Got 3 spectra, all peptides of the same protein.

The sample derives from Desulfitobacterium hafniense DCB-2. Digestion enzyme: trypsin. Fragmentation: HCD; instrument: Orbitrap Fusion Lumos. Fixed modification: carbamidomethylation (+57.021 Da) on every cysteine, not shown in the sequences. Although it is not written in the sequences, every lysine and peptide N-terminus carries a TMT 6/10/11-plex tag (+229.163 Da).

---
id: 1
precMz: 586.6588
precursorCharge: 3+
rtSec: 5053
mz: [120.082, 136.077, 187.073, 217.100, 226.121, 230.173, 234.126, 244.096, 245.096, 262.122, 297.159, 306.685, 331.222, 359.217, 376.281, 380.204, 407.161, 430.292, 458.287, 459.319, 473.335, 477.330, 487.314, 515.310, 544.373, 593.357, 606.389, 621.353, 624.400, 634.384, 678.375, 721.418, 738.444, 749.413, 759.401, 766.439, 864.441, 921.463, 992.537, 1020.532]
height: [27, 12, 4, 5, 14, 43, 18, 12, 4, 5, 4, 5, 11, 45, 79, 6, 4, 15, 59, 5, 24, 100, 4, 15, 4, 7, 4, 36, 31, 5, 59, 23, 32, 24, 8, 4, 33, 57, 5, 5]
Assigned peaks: y1 +K = 376.281; y2 +T = 477.330; y3 +F = 624.400; y4 +N = 738.444; b1 +E = 359.217; b2 +V = 458.287; b3 +Y = 621.353; b4 +G = 678.375; b5 +A = 749.413; b6 +D = 864.441; b7 +G = 921.463; b8 +V = 1020.532; y2-H2O = 459.319; y3-H2O = 606.389; y4-NH3 = 721.418; y7-NH3 = 992.537; a1 = 331.222; a2 = 430.292; a3 = 593.357; internal AD = 187.073; internal NF-CO = 234.126; internal GAD = 244.096; internal NF = 262.122; internal YGAD = 407.161; imm. F = 120.082; imm. Y = 136.077; tag ion = 230.173
Potential peptides:
- EVYGADGVNFTK (confident, 99%)

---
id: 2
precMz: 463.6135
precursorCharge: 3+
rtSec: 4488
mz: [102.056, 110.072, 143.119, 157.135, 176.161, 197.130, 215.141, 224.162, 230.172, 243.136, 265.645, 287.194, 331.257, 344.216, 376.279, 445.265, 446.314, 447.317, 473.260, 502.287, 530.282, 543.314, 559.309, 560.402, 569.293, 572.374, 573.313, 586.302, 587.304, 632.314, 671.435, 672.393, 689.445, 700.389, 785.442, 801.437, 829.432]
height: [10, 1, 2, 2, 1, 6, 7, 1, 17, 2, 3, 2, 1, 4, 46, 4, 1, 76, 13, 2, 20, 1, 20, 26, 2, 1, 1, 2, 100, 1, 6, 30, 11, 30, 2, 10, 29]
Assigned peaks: y1 +K = 376.279; y2 +A = 447.317; y2++ = 224.162; y3 +L = 560.402; y4 +E = 689.445; b1 +G = 287.194; b2 +G = 344.216; b3 +E = 473.260; b4 +G = 530.282; b5 +G = 587.304; b6 +I = 700.389; b7 +E = 829.432; y4-H2O = 671.435; y9-NH3++ = 543.314; b5-H2O = 569.293; a3 = 445.265; a4 = 502.287; a5 = 559.309; a6 = 672.393; a7 = 801.437; internal IE-CO = 215.141; internal IE = 243.136; imm. E = 102.056; tag ion = 230.172
Potential peptides:
- GGEGGIELAK (confident, 99%)

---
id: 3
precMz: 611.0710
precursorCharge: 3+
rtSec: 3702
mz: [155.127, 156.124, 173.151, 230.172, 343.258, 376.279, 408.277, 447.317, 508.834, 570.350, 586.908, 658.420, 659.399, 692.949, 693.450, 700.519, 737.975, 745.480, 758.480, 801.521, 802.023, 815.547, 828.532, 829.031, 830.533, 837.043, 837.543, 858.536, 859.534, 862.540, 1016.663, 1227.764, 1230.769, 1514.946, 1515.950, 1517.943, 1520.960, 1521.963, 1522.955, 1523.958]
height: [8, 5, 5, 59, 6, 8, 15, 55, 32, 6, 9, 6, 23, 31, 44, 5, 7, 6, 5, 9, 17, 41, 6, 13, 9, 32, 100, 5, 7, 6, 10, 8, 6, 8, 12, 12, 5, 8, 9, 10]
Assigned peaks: y1 +K = 376.279; y2 +A = 447.317; y4 +PD = 659.399; y5 +K = 1016.663; y5++ = 508.834; b1 +L = 343.258; b2 +K = 700.519; b3 +D = 815.547; b3++ = 408.277; b4++ +K = 586.908; b6++ +PD = 692.949; internal DKP = 570.350; tag ion = 230.172; b6++ 13C = 693.450
Potential peptides:
- LKDKPDAK (confident, 99%)

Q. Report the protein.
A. Formate--tetrahydrofolate ligase 1 (fhs1, Q251P8).

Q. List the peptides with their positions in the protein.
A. LKDKPDAK (48-55), GGEGGIELAK (412-421), EVYGADGVNFTK (454-465).

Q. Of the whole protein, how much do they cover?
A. Residues covered: 30; residues in the protein: 556; coverage: 5%.